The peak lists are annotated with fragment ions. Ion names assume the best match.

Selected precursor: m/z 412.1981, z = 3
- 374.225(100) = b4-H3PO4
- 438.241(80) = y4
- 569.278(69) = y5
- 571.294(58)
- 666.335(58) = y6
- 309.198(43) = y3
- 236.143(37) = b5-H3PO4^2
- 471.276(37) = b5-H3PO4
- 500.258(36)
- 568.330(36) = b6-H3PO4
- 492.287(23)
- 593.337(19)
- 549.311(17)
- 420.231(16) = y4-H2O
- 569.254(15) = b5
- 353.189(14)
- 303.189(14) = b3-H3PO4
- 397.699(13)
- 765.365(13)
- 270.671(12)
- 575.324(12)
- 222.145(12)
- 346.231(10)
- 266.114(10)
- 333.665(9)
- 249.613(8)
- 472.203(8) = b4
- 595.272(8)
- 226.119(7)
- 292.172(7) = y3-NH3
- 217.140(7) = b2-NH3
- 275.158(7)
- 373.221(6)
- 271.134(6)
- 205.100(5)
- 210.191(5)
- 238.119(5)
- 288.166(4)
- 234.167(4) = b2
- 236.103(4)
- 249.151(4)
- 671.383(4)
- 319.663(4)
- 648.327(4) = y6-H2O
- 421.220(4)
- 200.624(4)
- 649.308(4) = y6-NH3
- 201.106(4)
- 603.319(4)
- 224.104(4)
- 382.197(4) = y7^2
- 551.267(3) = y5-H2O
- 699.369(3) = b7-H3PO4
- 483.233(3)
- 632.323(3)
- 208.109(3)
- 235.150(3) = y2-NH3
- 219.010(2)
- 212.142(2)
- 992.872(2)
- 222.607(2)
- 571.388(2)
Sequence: AR(+6.02)S(+79.97)APPMEGAR(+6.02), confident, 99%
Backbone bonds with an ion: 6 of 10
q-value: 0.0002
Protein match: Prostate tumor-overexpressed gene 1 protein (PTOV1, Q86YD1)
Precursor neutral mass: 1233.572 Da
Residues whose order the peaks leave open: A1-R2, S3-A4, G9-R11

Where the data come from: The sample material stems from Homo sapiens. The study asks why CD22BBz CAR T-cells respond poorly to antigen-low leukemia, using SILAC phosphoproteomics. CD22BBz CAR Jurkat cells were co-incubated for 15 minutes with NALM6 cells expressing wild-type or low CD22. Heavy and light CAR-Jurkat cells were mixed per replicate, with label-flip in two of four replicates. The proteins were cleaved with trypsin. For these measurements the instrument was Q Exactive HF-X. Fragment peaks have been charge-reduced to 1+ wherever their charge could be determined.